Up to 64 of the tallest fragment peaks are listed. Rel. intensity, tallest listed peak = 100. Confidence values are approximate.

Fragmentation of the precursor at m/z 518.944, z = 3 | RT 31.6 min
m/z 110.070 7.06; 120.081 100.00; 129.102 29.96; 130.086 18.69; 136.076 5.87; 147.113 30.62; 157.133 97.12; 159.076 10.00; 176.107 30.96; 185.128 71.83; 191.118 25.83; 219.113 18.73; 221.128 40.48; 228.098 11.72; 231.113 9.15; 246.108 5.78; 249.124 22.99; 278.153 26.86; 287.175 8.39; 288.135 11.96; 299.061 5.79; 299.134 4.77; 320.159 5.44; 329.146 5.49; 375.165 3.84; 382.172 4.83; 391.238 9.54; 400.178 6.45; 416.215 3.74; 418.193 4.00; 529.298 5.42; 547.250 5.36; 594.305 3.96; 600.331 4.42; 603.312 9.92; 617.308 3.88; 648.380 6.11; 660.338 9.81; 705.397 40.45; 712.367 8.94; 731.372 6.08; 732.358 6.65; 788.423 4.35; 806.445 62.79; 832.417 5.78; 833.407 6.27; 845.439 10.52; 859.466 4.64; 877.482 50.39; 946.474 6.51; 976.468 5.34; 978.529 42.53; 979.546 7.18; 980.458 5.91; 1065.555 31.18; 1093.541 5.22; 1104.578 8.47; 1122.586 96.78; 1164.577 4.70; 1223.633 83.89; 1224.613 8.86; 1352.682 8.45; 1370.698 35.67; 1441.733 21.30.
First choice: IAFTGSTATGKEIMK
Probability: 99%
Other possibilities: n/a
PTMs: none | Chemical formula: C68H115N17O22S | Backbone bonds with an ion: 13 of 14 | Measured neutral mass: 1553.810 Da | Stretches of unproven order: K11-E12
Identified fragments: Imm-F (120.081), y(1)-H2O (129.102), y(1)-NH3 (130.086), y(1) (147.113), a(2) (157.133), int TG (159.076), b(2) (185.128), int AF-CO (191.118), int AF (219.113), int FT-CO (221.128), int TGS-H2O (228.098), int FT-H2O (231.113), int TGS (246.108), int FT (249.124), y(2) (278.153), int AFT (320.159), y(3) (391.238), int TGKE (416.215), y(12)-H2O++ (603.312), y(5) (648.380), b(7)-H2O (660.338), y(6) (705.397), y(14)-H2O++ (712.367), b(8)-H2O (731.372), y(7) (806.445), b(9)-H2O (832.417), y(8)-H2O (859.466), y(8) (877.482), y(9) (978.529), y(10) (1065.555), y(11)-H2O (1104.578), y(11) (1122.586), y(12) (1223.633), y(13)-H2O (1352.682), y(13) (1370.698), y(14) (1441.733)

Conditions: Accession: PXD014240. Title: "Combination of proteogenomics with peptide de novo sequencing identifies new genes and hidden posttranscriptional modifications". The sample comes from Sordaria macrospora. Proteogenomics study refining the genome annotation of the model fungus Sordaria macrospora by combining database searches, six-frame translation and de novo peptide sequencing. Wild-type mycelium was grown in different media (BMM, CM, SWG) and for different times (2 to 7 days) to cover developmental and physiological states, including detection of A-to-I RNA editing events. Conditions of this sample: strain: R19027 (wild type); genotype: wild type; genome: PRJNA391581; material: mycelium; time: 7 days; medium: BMM liquid medium; method: trypsin digestion, pH 8. Digestion protease: trypsin.